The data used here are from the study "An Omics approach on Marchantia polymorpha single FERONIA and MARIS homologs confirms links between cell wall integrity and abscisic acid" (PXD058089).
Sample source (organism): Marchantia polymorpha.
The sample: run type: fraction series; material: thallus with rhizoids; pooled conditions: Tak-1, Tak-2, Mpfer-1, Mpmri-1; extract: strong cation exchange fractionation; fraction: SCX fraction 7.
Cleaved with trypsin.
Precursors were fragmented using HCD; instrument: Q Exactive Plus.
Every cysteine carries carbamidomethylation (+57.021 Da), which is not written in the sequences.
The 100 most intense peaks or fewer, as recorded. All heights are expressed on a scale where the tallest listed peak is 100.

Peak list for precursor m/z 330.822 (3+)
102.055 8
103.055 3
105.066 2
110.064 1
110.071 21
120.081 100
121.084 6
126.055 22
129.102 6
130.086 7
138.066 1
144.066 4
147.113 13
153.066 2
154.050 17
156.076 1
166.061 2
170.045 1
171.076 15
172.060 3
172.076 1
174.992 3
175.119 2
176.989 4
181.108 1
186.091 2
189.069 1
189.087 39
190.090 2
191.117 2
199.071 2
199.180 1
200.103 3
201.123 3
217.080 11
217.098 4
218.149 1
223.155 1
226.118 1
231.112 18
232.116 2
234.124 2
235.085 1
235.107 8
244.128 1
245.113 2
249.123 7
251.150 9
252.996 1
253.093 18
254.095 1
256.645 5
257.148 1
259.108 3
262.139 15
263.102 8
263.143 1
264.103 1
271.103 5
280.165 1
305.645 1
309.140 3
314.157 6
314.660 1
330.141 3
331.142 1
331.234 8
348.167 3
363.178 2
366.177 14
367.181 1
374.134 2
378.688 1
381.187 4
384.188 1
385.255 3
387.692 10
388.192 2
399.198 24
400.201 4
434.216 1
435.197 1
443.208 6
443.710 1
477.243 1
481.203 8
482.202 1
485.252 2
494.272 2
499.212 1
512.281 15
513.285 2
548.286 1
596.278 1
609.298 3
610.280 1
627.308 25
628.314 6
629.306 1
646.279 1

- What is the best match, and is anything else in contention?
  SEFDLHDK - 0.99

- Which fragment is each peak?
  immonium E at 102.055; immonium H at 110.071; immonium F at 120.081; immonium F M+1 at 121.084; y1-H2O at 129.102; y1-NH3 at 130.086; y1 at 147.113; a2 at 189.087; a2 M+1 at 190.090; b2-H2O at 199.071; y3 2+ at 200.103; b2 at 217.080; LH-CO internal at 223.155; FD-CO internal at 235.107; y2-H2O at 244.128; y2-NH3 at 245.113; LH internal at 251.150; HD internal at 253.093; HD internal M+1 at 254.095; y4 2+ at 256.645; y4 2+ M+1 at 257.148; y2 at 262.139; FD internal at 263.102; y2 M+1 at 263.143; FD internal M+1 at 264.103; y5-NH3 2+ at 305.645; y5 2+ at 314.157; y5 2+ M+1 at 314.660; DLH internal at 366.177; DLH internal M+1 at 367.181; y6-H2O 2+ at 378.688; y3-H2O at 381.187; y6 2+ at 387.692; y6 2+ M+1 at 388.192; y3 at 399.198; y3 M+1 at 400.201; y7-H2O 2+ at 443.208; y7-H2O 2+ M+1 at 443.710; DLHD internal at 481.203; DLHD internal M+1 at 482.202; y4-H2O at 494.272; y4 at 512.281; y4 M+1 at 513.285; y5-H2O at 609.298; y5-NH3 at 610.280; y5 at 627.308; y5 M+1 at 628.314

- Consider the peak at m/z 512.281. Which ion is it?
  m/z 512.281, ion y4, the last 4 residues (LHDK), charge 1+.

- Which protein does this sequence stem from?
  Uncharacterized protein (AXG93_2381s1380, A0A176VQ56), residues 686 to 693.